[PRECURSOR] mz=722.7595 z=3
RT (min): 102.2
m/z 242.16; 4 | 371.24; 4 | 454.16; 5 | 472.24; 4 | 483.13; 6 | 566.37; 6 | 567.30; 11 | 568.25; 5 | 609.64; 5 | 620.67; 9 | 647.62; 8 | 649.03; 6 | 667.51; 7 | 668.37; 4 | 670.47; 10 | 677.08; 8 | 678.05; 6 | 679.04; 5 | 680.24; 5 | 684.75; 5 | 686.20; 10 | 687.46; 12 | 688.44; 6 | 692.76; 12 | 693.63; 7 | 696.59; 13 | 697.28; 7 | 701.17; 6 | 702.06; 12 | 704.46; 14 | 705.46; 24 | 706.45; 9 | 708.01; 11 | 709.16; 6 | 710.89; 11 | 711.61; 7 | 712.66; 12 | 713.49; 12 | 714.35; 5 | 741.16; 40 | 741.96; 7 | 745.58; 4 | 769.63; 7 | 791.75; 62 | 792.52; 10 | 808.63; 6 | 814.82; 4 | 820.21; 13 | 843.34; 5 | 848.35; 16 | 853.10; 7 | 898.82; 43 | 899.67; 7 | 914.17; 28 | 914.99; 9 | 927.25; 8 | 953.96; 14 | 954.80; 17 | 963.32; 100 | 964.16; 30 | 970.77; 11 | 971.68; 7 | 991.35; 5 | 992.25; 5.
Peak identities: 711.61 is y7; 808.63 is y8 +P; 620.67 is y11^2 +FQR; 677.08 is y12^2 +L; 712.66 is y13^2 +A; 741.16 is y14^2 +G; 791.75 is y15^2 +T; 848.35 is y16^2 +L; 898.82 is y17^2 +T; 963.32 is y18^2 +E; 242.16 is b2 +[+57.0215]-AL; 472.24 is b4 +ET; 686.20 is b6 +LT; 454.16 is b4-H2O; 567.30 is b5-H2O; 568.25 is b5-H2O 13C
Putative IDs:
* [+57.0215]-ALETLTGALFQRPPLIAAVK (prob. 60%)

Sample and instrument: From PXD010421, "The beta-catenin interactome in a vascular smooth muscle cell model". The biological source of the sample is Rattus norvegicus. Enzyme used for proteolysis: trypsin. Fragmentation by CID; spectra measured on LTQ Orbitrap Elite. Fragment tolerance: 0.5 m/z.